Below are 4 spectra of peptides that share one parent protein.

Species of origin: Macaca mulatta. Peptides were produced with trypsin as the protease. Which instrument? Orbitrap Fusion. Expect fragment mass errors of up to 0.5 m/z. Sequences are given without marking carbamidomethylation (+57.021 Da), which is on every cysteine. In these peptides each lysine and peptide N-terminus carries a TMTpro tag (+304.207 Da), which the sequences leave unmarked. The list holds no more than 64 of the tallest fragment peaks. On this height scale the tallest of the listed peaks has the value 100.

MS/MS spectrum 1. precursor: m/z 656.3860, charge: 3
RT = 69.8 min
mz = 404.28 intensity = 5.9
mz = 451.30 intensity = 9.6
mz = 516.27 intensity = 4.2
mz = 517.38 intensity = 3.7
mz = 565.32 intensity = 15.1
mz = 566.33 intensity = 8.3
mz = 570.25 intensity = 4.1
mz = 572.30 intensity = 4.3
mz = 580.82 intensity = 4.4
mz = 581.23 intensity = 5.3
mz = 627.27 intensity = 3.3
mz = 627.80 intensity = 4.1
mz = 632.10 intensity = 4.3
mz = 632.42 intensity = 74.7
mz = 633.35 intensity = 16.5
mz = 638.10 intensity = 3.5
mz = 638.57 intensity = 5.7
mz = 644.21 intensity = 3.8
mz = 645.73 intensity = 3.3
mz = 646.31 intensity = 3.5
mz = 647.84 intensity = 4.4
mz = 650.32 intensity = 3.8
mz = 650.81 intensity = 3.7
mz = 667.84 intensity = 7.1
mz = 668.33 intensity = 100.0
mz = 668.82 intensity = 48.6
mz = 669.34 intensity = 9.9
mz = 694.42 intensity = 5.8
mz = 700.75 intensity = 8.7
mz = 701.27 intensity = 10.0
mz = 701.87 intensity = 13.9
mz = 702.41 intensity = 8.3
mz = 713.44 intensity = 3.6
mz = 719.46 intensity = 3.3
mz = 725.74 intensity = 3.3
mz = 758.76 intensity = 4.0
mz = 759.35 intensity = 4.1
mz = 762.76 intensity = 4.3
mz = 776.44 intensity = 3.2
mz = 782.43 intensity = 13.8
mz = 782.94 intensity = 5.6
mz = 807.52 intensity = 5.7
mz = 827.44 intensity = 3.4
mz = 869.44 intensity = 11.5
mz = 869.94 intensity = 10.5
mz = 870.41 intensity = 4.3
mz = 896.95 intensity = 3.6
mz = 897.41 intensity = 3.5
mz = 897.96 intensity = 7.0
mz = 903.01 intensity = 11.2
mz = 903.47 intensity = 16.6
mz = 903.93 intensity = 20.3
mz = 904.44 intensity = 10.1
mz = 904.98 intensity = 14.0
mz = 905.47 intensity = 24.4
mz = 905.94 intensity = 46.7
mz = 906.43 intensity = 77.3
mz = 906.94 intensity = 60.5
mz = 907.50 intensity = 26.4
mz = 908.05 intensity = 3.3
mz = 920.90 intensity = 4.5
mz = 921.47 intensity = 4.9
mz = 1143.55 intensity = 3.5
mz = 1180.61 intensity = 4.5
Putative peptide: VLDSGVREIENK (confidence 99%)
Assignments: 451.30 [y1 +K], 565.32 [y2 +N], 694.42 [y3 +E], 807.52 [y4 +I], 668.33 [y9^2], 782.43 [y11^2 +LD], 404.28 [b1 +V], 632.42 [b3 +LD], 719.46 [b4 +S], 776.44 [b5 +G], 580.82 [b8^2 +VRE], 701.87 [b10^2 +IE], 633.35 [b3 iso1]

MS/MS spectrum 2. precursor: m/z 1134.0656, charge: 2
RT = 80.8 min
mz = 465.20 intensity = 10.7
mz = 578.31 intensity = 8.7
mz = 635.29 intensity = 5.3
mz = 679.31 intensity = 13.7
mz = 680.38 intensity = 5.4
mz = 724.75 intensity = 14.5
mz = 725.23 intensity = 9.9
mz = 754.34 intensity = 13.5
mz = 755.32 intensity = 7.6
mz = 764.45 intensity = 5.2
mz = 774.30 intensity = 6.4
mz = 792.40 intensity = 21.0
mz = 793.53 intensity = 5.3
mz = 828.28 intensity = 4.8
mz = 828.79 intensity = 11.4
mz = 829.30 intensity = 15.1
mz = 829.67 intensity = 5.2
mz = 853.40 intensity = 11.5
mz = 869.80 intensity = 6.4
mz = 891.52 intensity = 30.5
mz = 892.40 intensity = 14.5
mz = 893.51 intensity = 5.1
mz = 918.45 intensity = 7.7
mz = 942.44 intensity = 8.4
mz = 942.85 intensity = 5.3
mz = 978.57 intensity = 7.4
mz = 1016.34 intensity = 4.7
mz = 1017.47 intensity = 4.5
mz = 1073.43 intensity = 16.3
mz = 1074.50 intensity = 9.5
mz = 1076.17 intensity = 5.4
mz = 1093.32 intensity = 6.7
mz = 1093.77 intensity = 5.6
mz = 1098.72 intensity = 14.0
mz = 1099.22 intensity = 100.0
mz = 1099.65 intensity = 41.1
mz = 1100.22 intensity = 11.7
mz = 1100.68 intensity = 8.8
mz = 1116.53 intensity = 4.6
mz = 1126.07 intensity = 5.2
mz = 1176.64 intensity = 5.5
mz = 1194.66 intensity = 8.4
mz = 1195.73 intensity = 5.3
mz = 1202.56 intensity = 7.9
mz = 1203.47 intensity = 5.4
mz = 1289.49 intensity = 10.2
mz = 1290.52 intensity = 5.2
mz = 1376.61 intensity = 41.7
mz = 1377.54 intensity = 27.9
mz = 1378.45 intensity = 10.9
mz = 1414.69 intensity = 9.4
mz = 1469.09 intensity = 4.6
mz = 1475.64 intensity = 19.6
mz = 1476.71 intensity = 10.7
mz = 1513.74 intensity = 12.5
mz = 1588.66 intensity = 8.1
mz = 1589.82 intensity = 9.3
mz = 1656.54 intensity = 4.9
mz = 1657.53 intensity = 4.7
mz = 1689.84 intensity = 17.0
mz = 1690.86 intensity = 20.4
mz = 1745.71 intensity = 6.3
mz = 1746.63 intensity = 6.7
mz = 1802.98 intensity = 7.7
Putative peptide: CITLVSSEGYVSSNYAGR (confidence 99%)
Assignments: 754.34 [y7], 853.40 [y8 +V], 1016.34 [y9 +Y], 1073.43 [y10 +G], 1202.56 [y11 +E], 1289.49 [y12 +S], 1376.61 [y13 +S], 1475.64 [y14 +V], 1588.66 [y15 +L], 1689.84 [y16 +T], 1802.98 [y17 +I], 465.20 [b1 +C], 578.31 [b2 +I], 679.31 [b3 +T], 792.40 [b4 +L], 891.52 [b5 +V], 978.57 [b6 +S], 1194.66 [b8 +SE], 1414.69 [b10 +GY], 1513.74 [b11 +V], 774.30 [b4-H2O], 1176.64 [b8-H2O], 764.45 [a4], 680.38 [b3 iso1], 755.32 [y7 iso1], 793.53 [b4 iso1], 892.40 [b5 iso1], 1074.50 [y10 iso1], 1195.73 [b8 iso1], 1203.47 [y11 iso1], 1290.52 [y12 iso1], 1377.54 [y13 iso1], 1476.71 [y14 iso1], 1589.82 [y15 iso1], 1690.86 [y16 iso1]

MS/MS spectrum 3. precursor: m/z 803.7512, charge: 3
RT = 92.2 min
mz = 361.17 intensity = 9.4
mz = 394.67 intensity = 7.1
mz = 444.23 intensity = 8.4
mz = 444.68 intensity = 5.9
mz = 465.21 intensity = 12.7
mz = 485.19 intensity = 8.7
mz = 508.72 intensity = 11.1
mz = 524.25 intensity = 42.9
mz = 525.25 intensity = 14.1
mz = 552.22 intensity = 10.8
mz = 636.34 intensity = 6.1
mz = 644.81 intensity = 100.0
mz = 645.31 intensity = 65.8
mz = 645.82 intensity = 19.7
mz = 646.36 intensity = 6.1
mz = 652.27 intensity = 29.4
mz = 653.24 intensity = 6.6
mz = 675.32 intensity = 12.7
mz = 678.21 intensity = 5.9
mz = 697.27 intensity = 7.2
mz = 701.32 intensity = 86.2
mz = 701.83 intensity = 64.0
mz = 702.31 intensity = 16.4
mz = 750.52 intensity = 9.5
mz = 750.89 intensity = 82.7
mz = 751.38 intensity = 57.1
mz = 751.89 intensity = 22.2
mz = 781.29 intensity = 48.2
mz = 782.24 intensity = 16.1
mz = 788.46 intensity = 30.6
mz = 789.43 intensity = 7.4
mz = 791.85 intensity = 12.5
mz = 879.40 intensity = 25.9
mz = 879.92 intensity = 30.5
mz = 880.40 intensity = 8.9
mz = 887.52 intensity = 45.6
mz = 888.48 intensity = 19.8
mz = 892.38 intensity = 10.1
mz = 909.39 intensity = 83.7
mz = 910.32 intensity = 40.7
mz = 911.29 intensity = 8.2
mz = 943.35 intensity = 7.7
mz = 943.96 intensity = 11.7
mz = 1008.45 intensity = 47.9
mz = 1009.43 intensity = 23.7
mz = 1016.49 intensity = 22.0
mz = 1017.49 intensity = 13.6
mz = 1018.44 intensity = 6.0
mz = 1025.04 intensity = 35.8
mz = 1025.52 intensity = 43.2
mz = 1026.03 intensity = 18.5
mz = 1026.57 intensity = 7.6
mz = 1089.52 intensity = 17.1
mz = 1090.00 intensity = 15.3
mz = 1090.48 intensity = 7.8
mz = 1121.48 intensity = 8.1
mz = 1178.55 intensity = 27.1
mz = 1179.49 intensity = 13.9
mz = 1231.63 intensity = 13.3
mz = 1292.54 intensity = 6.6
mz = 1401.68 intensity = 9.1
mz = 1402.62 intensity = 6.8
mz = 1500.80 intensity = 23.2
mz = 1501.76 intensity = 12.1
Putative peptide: CPLLVESQGLVQEQYEGR (confidence 99%)
Assignments: 361.17 [y3 +EGR], 524.25 [y4 +Y], 652.27 [y5 +Q], 781.29 [y6 +E], 909.39 [y7 +Q], 1008.45 [y8 +V], 1121.48 [y9 +L], 1178.55 [y10 +G], 697.27 [y12^2 +SQ], 465.21 [b1 +C], 675.32 [b3 +PL], 788.46 [b4 +L], 394.67 [b4^2], 887.52 [b5 +V], 444.23 [b5^2], 1016.49 [b6 +E], 508.72 [b6^2], 1231.63 [b8 +SQ], 644.81 [b9^2 +G], 1401.68 [b10 +L], 701.32 [b10^2], 1500.80 [b11 +V], 750.89 [b11^2], 879.92 [b13^2 +QE], 943.96 [b14^2 +Q], 1025.52 [b15^2 +Y], 1089.52 [b16^2 +E], 892.38 [y7-NH3], 552.22 [y9-H2O^2 or b7^2], 525.25 [y4 iso1], 653.24 [y5 iso1], 782.24 [y6 iso1], 789.43 [b4 iso1], 888.48 [b5 iso1], 910.32 [y7 iso1], 1009.43 [y8 iso1], 1017.49 [b6 iso1], 1179.49 [y10 iso1], 1402.62 [b10 iso1], 1501.76 [b11 iso1]

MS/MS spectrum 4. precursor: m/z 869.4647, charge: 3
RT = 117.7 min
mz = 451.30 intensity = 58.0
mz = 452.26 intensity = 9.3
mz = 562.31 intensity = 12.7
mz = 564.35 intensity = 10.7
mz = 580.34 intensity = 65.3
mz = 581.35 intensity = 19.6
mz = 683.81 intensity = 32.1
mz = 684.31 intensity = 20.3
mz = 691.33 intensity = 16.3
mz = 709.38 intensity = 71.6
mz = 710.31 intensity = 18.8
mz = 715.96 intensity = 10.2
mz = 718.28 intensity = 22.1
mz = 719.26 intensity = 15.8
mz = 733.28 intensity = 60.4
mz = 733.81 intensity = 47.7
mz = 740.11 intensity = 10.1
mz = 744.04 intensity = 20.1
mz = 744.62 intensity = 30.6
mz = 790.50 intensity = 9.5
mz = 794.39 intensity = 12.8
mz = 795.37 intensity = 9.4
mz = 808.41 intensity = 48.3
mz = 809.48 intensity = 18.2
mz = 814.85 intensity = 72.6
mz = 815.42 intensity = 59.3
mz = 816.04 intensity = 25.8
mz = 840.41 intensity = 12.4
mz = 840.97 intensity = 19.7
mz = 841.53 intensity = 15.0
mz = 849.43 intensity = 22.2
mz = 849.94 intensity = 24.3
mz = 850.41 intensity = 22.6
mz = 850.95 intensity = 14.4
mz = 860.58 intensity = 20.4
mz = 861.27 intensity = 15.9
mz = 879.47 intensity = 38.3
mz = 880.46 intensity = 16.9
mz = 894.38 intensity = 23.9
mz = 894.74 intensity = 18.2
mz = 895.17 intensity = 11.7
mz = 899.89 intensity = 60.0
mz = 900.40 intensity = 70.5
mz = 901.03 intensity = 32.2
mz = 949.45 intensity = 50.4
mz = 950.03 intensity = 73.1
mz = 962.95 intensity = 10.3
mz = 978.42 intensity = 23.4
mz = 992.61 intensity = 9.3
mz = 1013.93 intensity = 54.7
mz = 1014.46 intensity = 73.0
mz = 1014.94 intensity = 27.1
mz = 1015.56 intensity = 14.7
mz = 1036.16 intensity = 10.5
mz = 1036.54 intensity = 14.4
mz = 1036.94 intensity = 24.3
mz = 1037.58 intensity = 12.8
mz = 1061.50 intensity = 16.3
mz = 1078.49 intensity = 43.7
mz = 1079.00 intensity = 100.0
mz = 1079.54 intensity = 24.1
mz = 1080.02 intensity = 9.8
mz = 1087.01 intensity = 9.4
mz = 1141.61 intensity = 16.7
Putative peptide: QGHFYGETAAVYVAVEEK (confidence 99%)
Assignments: 451.30 [y1 +K], 580.34 [y2 +E], 709.38 [y3 +E], 808.41 [y4 +V], 879.47 [y5 +A], 978.42 [y6 +V], 1141.61 [y7 +Y], 683.81 [b10^2], 733.28 [b11^2 +V], 814.85 [b12^2 +Y], 900.40 [b14^2 +VA], 949.45 [b15^2 +V], 1014.46 [b16^2 +E], 1079.00 [b17^2 +E], 691.33 [y3-H2O], 562.31 [y2-H2O or b7^2], 452.26 [y1 iso1], 581.35 [y2 iso1], 710.31 [y3 iso1], 809.48 [y4 iso1], 880.46 [y5 iso1]

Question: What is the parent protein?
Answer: Polymeric immunoglobulin receptor (PIGR, F6WY82).

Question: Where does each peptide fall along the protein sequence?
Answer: CITLVSSEGYVSSNYAGR (64-81), CPLLVESQGLVQEQYEGR (395-412), QGHFYGETAAVYVAVEEK (548-565), VLDSGVREIENK (586-597).

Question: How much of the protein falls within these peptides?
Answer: 9% coverage, from 66 of 764 residues.